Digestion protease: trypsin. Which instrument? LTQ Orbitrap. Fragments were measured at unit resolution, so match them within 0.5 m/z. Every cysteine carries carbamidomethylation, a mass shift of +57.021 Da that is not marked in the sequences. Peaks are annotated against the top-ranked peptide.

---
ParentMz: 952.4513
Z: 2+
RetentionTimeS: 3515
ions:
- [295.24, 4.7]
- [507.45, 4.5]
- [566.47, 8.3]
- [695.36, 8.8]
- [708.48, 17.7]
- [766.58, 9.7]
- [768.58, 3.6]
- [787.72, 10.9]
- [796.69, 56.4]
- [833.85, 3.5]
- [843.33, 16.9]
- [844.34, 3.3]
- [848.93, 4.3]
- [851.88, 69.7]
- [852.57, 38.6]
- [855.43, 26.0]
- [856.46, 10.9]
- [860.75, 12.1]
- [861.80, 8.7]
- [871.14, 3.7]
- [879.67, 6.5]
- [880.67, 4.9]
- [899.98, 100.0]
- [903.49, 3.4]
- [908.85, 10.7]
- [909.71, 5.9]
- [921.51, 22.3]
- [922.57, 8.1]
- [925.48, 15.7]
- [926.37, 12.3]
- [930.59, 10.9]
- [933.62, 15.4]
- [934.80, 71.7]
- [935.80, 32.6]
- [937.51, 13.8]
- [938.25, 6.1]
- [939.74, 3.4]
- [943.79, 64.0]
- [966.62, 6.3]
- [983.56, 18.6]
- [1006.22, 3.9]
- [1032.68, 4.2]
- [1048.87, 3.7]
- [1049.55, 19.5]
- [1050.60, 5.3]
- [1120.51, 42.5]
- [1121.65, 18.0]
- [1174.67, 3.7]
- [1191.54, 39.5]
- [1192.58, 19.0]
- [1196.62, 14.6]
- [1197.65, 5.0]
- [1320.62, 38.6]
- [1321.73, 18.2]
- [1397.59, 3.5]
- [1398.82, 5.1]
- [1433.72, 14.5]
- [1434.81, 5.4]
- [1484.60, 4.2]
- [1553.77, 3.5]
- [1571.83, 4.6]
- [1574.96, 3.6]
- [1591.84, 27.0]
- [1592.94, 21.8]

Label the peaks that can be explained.
899.98 [y16-H2O++], 943.79 [parent-H2O++], 796.69 [y14++], 1120.51 [y9+], 1191.54 [y10+], 1320.62 [y11+], 1591.84 [y14+], 855.43 [y7+], 921.51 [b9+], 1592.94 [y14+ M+1], 1049.55 [b10+], 1192.58 [y10+ M+1], 983.56 [y8+], 1321.73 [y11+ M+1], 1121.65 [y9+ M+1], 708.48 [y6+ or y12-H2O++], 1196.62 [b11+], 1433.72 [y12+], 860.75 [y15++], 856.46 [y7+ M+1], 908.85 [y16++], 695.36 [b7-H2O+], 566.47 [b6-H2O+], 922.57 [b9+ M+1], 966.62 [y8-NH3+], 1434.81 [y12+ M+1], 1050.60 [b10+ M+1], 1197.65 [b11+ M+1], 295.24 [b3-H2O+], 1571.83 [b15+], 507.45 [y4+], 1484.60 [b14+], 1174.67 [y10-NH3+], 1553.77 [b15-H2O+], 1397.59 [b13+], 903.49 [b9-H2O+]

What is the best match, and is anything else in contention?
SPQGTIEAHQFSNSSWK
Assignment confidence: 0.99
Other possibilities: none found

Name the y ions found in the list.
y4, y7, y8, y9, y10, y11, y12, y14, y15 and y16.

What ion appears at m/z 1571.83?
The ion b15+ gives the peak at m/z 1571.83; it corresponds to the first 15 residues (SPQGTIEAHQFSNSS), charge 1+.

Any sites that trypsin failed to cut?
Zero missed sites.

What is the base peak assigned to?
mz=899.98; ion=y16-H2O++; description=the last 16 residues (PQGTIEAHQFSNSSWK), charge 2+ after loss of water